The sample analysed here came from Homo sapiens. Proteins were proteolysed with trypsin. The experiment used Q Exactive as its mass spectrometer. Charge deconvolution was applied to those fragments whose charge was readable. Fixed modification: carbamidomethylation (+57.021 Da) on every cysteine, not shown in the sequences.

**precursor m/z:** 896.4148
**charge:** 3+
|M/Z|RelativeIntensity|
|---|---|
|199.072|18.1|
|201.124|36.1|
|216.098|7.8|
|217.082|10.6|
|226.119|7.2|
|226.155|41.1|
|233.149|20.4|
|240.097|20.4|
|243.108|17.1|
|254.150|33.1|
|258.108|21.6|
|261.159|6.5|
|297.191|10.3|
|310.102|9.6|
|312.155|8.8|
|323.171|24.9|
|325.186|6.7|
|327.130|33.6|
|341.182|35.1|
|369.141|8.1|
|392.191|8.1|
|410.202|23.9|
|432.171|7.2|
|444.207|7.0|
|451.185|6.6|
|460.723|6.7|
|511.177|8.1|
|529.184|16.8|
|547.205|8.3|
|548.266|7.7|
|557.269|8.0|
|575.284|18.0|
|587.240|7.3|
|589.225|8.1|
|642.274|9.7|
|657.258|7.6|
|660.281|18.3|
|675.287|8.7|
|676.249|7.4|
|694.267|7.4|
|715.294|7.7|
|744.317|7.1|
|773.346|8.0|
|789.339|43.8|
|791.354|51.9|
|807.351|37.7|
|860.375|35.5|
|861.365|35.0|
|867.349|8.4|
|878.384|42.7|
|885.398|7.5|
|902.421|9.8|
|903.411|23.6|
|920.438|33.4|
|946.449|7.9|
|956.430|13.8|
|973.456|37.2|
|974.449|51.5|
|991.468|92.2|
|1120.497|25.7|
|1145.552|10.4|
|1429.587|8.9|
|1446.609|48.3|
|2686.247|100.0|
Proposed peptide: LSENTDFLAPGVSSFTDSNQQESIT (90%)
Formula: C114H175N29O46
Mass error: -0.8 ppm
Backbone bonds with an ion: 8 of 24
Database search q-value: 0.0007
Neutral mass: 2686.223 Da
Peak annotations: 233.149 is y2, 201.124 is b2, 444.207 is b4, 660.281 is b6, 807.351 is b7, 920.438 is b8, 991.468 is b9, 1145.552 is b11, 312.155 is b3-H2O, 642.274 is b6-H2O, 789.339 is b7-H2O, 902.421 is b8-H2O, 903.411 is b8-NH3, 973.456 is b9-H2O, 974.449 is b9-NH3, 226.119 is APG internal, 254.150 is PGV internal, 325.186 is APGV internal, 341.182 is PGVS internal, 432.171 is SENT internal, 451.185 is SFTD internal, 575.284 is PGVSSF internal